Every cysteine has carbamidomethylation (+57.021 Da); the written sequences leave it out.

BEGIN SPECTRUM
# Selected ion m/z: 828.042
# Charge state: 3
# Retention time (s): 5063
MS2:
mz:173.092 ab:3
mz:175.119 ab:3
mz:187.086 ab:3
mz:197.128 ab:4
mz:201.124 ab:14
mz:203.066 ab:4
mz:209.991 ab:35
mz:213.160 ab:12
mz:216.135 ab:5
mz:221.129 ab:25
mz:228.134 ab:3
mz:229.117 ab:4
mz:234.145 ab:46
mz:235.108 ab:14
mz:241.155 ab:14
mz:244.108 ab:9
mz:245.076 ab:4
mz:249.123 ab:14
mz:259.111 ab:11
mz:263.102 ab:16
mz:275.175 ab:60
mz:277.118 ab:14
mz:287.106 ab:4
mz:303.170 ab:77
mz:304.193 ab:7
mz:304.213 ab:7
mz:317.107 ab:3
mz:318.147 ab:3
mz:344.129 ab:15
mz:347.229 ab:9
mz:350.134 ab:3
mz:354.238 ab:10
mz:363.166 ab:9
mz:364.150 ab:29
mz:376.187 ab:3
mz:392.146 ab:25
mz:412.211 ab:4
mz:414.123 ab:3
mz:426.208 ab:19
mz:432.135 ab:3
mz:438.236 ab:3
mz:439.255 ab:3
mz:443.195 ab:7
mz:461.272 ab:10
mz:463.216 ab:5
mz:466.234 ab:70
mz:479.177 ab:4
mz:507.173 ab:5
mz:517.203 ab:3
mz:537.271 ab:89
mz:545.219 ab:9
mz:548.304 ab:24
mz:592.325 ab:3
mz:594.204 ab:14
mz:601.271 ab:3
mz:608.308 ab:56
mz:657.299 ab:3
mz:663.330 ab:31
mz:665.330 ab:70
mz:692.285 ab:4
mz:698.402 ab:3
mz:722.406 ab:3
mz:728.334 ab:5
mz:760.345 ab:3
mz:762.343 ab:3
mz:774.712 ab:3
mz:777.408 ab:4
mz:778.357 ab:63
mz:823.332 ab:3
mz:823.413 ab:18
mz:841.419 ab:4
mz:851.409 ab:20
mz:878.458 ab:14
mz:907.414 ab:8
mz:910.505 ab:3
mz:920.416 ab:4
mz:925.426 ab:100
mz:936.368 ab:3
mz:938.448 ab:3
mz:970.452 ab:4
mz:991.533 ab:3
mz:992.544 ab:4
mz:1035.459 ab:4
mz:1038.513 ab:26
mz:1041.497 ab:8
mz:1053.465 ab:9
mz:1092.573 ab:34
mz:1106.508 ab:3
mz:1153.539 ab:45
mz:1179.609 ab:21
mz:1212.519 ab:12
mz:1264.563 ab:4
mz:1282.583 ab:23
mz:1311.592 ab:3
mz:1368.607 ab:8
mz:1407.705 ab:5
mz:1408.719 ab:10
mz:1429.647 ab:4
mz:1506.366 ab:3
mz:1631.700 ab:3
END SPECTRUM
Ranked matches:
- [Delta:H(2)C(2)]-IYYAAGWSDFEDLFDDSNISK [probable]
Modifications: an acetaldehyde adduct on the N-terminus | Monoisotopic mass: 2481.1012 Da | Backbone bonds with an ion: 18 of 20 | Taxon: Synechocystis sp. | Order not shown by the fragments: I1-Y2, S20-K21
Explained peaks:
925.43: y8
537.27: b4
303.17: b2
665.33: b6
466.23: b3
778.36: y7
275.18: a2
608.31: b5
234.15: y2
1153.54: y10
663.33: y6
1038.51: y9
392.15: int. DFE
548.30: y5
1282.58: y11
851.41: b7
823.41: a7
263.10: int. DF
235.11: int. YA
277.12: int. FE
201.12: int. IS
249.12: int. FE-28
461.27: y4
347.23: y3
244.11: int. GW
1053.47: b9
363.17: int. YAAG
907.41: y8-18
507.17: int. DFED
216.14: y2-18
463.22: y8^2
1429.65: y12
479.18: int. SDFE
1035.46: b9-18
245.08: int. ED
229.12: int. DL
203.07: int. SD
1264.56: y11-18
438.24: a3
376.19: int. DLF
228.13: int. NI
350.13: int. SDF
317.11: int. DSN
760.35: y7-18
432.14: int. DDSN
938.45: b8
1631.70: y14

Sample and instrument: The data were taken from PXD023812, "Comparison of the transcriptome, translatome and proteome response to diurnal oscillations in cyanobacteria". Organism of origin: Synechocystis sp. PCC 6803 substr. GT-I. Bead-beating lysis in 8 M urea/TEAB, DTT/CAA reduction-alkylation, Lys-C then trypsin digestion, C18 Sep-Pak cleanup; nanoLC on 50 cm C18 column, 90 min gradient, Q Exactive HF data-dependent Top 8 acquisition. Experimental condition: strain: PCC 6803 substrain GT-I; material: cells; medium: BG-11; setting: turbidostat photobioreactor, artificial day-night light regime, 7% CO2. Cleavage enzyme: trypsin. Acquisition: HCD on Q Exactive HF.